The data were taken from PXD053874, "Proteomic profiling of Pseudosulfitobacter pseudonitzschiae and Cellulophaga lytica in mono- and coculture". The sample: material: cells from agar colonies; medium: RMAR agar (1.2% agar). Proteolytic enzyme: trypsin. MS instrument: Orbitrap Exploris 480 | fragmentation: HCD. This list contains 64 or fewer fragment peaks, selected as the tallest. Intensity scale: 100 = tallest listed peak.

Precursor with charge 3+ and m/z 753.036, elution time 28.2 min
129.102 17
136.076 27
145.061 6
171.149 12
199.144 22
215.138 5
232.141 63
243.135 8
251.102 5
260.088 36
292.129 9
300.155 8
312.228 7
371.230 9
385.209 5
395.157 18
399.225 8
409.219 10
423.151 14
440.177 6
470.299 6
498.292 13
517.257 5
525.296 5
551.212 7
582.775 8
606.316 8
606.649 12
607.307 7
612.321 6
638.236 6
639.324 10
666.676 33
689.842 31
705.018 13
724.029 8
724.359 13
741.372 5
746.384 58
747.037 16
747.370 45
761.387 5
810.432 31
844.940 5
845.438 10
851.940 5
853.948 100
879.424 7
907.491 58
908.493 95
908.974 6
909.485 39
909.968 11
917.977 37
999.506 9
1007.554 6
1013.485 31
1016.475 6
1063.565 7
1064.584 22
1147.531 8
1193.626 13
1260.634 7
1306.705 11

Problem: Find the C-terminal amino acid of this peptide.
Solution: Arginine, R.

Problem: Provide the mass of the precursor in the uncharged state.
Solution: By the relation M = (m/z − 1.00728) × 3, M is 2256.086 Da.

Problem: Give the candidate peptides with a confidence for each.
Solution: SGDYQSKLTLMSESLRNDGR [high]

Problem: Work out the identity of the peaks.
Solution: 853.948 -> y15²⁺; 232.141 -> y2; 746.384 -> y13²⁺; 917.977 -> y16²⁺; 260.088 -> b3; 666.676 -> y17³⁺; 1013.485 -> b18²⁺; 689.842 -> y12²⁺; 810.432 -> y14²⁺; 136.076 -> imm. Y; 395.157 -> a4; 747.037 -> prec-H2O³⁺; 423.151 -> b4; 705.018 -> y18³⁺; 724.359 -> y19³⁺ iso1; 639.324 -> y11²⁺; 845.438 -> y15-NH3²⁺; 409.219 -> y7²⁺; 999.506 -> y17²⁺; 292.129 -> internal-YQ; 582.775 -> y10²⁺; 300.155 -> y5-H2O²⁺; 724.029 -> y19³⁺; 1147.531 -> y10-NH3; 879.424 -> b8; 551.212 -> b5; 145.061 -> b2; 908.974 -> y16-H2O²⁺; 638.236 -> b6; 1016.475 -> y9-NH3; 844.940 -> y15-H2O²⁺; 215.138 -> internal-LT; 517.257 -> y9²⁺